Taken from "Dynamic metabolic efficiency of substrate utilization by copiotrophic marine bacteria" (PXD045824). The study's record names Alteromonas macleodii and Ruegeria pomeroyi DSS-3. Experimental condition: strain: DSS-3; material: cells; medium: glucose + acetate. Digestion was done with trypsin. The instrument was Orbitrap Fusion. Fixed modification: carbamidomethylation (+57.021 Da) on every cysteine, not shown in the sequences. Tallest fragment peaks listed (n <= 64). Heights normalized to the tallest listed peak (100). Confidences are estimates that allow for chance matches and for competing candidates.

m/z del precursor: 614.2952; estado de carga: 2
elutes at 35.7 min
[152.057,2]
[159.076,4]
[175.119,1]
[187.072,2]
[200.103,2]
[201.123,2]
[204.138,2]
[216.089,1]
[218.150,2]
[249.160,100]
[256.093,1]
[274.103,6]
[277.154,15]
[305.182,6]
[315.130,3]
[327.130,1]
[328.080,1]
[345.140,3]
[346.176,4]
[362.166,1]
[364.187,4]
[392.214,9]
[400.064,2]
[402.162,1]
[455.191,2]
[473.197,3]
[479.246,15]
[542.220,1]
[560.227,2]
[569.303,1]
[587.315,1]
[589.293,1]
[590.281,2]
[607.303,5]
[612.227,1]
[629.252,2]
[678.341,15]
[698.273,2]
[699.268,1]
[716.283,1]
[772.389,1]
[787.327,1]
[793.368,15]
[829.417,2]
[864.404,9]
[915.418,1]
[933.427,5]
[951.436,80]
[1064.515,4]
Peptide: YISADAQSSSAK [0.99]
Modifications: none
Theoretical neutral mass: 1226.5779 Da
Precursor error: -1.7 ppm
Intensity explained: 90%
Bond coverage: 10 of 11
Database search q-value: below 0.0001
Measured neutral mass: 1226.576 Da
Residues whose order the peaks leave open: A11-K12
Ions assigned: y2+ +AK 218.150, y3+ +S 305.182, y4+ +S 392.214, y5+ +S 479.246, y6+ +Q 607.303, y7+ +A 678.341, y8+ +D 793.368, y9+ +A 864.404, y10+ +S 951.436, y11+ +I 1064.515, b2+ +YI 277.154, b3+ +S 364.187, y2-NH3+ 201.123, y6-H2O+ 589.293, y6-NH3+ 590.281, y10-H2O+ 933.427, b3-H2O+ 346.176, a2+ 249.160, int. SA 159.076, int. AD 187.072, int. AQ 200.103, int. SAD-H2O 256.093, int. SAD 274.103, int. DAQ 315.130, int. SADA 345.140, int. DAQS 402.162